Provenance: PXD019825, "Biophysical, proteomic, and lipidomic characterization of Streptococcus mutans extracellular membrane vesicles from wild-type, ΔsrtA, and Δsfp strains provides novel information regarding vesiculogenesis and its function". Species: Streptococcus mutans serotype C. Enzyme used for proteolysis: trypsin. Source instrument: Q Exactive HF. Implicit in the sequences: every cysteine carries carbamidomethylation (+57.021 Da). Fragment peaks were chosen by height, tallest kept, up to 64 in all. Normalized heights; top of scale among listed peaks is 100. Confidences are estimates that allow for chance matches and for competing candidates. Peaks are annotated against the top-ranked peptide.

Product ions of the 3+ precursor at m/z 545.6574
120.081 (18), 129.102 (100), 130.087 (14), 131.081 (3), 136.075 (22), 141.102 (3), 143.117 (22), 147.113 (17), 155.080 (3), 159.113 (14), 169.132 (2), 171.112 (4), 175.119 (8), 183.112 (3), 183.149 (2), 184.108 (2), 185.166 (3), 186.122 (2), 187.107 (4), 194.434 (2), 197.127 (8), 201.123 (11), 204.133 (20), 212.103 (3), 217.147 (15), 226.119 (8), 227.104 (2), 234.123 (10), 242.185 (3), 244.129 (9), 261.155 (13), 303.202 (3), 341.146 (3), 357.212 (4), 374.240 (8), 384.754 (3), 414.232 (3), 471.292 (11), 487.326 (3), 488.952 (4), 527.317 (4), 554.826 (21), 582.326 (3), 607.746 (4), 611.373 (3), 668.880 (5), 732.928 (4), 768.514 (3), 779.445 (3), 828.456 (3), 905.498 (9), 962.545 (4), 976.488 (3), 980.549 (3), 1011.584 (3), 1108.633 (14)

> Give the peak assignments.
129.102 [y1-H2O]; 130.087 [y1-NH3]; 141.102 [b3-H2O 2+]; 143.117 [a2]; 147.113 [y1]; 171.112 [b2]; 186.122 [y2-H2O]; 187.107 [y2-NH3]; 204.133 [y2]; 303.202 [y3]; 341.146 [int. PNE]; 357.212 [int. LKD]; 384.754 [y7 2+]; 414.232 [b4]; 488.952 [y13 3+]; 527.317 [b5]; 554.826 [y10 2+]; 611.373 [y11 2+]; 668.880 [y12 2+]; 732.928 [y13 2+]; 768.514 [y7]; 1011.584 [y9]; 1108.633 [y10]

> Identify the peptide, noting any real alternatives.
GLKDLPNELRPVVGK
ID confidence: very strong, 99%
Apparently also in the isolation window: SVGPYSTITQQPLGGK, charge 3, m/z 544.96; its peaks: 244.129 [b3]; 261.155 [y3]; 374.240 [y4]; 471.292 [y5]; 828.456 [y8]